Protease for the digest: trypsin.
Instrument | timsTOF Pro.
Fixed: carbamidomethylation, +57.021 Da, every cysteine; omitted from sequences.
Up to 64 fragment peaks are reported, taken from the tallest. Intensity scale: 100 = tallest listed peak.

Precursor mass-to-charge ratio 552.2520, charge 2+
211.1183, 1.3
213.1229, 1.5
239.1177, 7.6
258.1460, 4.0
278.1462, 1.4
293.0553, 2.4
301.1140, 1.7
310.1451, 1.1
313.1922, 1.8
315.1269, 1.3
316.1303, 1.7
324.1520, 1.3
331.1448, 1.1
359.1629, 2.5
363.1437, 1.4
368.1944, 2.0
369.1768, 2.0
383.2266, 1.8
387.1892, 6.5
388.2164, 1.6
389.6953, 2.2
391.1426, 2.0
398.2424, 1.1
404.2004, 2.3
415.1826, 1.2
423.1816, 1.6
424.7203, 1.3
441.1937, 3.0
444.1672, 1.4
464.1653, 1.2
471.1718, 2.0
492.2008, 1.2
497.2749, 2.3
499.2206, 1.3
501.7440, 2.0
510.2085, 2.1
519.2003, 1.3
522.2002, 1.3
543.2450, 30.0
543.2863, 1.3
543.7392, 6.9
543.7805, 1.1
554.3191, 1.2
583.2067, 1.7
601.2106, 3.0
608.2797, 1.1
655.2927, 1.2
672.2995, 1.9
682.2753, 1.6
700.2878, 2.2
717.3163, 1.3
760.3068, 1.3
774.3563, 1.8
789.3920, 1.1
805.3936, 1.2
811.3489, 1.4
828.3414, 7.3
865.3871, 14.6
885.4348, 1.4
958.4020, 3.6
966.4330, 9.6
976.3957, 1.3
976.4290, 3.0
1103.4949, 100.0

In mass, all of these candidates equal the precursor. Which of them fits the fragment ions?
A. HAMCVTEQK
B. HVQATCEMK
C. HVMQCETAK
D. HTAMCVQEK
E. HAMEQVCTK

Option D.

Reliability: near certain
Annotation: 211.1183 a2, 239.1177 b2, 258.1460 y2-H2O, 301.1140 b5++, 310.1451 b3, 387.1892 y3-NH3, 391.1426 MCV internal, 423.1816 b4-H2O, 441.1937 b4, 519.2003 MCVQ internal, 543.2450 precursor-H2O++, 543.7392 precursor-NH3++, 583.2067 b5-H2O, 601.2106 b5, 682.2753 b6-H2O, 700.2878 b6, 828.3414 b7, 865.3871 y7, 966.4330 y8, 1103.4949 precursor